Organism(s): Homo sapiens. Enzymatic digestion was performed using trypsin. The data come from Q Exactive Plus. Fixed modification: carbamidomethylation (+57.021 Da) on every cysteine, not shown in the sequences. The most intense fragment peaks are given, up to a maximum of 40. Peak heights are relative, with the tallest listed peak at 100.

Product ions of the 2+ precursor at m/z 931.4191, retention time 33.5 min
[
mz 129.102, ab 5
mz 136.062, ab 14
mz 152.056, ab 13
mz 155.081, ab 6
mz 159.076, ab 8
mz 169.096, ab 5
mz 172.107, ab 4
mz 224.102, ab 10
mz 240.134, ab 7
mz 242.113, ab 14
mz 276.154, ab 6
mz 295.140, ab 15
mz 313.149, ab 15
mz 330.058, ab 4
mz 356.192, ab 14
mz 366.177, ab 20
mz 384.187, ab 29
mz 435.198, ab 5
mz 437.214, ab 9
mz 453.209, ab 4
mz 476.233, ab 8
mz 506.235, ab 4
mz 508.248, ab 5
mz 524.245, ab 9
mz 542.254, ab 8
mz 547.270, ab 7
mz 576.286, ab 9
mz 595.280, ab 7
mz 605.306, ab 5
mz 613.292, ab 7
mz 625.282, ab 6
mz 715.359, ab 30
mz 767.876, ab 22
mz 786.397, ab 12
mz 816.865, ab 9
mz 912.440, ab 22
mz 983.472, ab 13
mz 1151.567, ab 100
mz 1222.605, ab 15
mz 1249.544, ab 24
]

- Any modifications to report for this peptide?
  The answer is yes: phosphorylation on S13.

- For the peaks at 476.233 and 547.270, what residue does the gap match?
  Delta = 71.037; match: alanine (A) (residue mass 71.037).

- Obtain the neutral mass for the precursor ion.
  Using (m/z − 1.00728) × 2, the mass is 1860.824 Da.

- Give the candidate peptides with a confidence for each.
  SAAPGSAAPAAGS[+79.9663]APAAAEEK, 0.99

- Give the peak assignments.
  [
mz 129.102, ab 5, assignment y1-H2O
mz 136.062, ab 14, assignment unassigned
mz 152.056, ab 13, assignment unassigned
mz 155.081, ab 6, assignment PG internal
mz 159.076, ab 8, assignment b2
mz 169.096, ab 5, assignment AP internal
mz 172.107, ab 4, assignment unassigned
mz 224.102, ab 10, assignment PGS-H2O internal
mz 240.134, ab 7, assignment AAP internal
mz 242.113, ab 14, assignment PGS internal
mz 276.154, ab 6, assignment y2
mz 295.140, ab 15, assignment unassigned
mz 313.149, ab 15, assignment APGS internal
mz 330.058, ab 4, assignment unassigned
mz 356.192, ab 14, assignment a5
mz 366.177, ab 20, assignment b5-H2O
mz 384.187, ab 29, assignment b5
mz 435.198, ab 5, assignment unassigned
mz 437.214, ab 9, assignment unassigned
mz 453.209, ab 4, assignment b6-H2O
mz 476.233, ab 8, assignment y4
mz 506.235, ab 4, assignment unassigned
mz 508.248, ab 5, assignment unassigned
mz 524.245, ab 9, assignment b7-H2O
mz 542.254, ab 8, assignment b7
mz 547.270, ab 7, assignment y5
mz 576.286, ab 9, assignment y13-H3PO4++
mz 595.280, ab 7, assignment b8-H2O
mz 605.306, ab 5, assignment unassigned
mz 613.292, ab 7, assignment b8
mz 625.282, ab 6, assignment unassigned
mz 715.359, ab 30, assignment y7
mz 767.876, ab 22, assignment y18-H3PO4++
mz 786.397, ab 12, assignment y8
mz 816.865, ab 9, assignment y18++
mz 912.440, ab 22, assignment y10-H3PO4
mz 983.472, ab 13, assignment y11-H3PO4
mz 1151.567, ab 100, assignment y13-H3PO4
mz 1222.605, ab 15, assignment y14-H3PO4
mz 1249.544, ab 24, assignment y13
]

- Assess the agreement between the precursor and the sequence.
  Calculated m/z 931.4200 implies an error of -1.0 ppm.

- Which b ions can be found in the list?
  b2, b5, b7 and b8.

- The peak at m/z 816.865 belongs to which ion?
  What appears at m/z 816.865 is y18++, namely the last 18 residues (PGSAAPAAGSAPAAAEEK), charge 2+.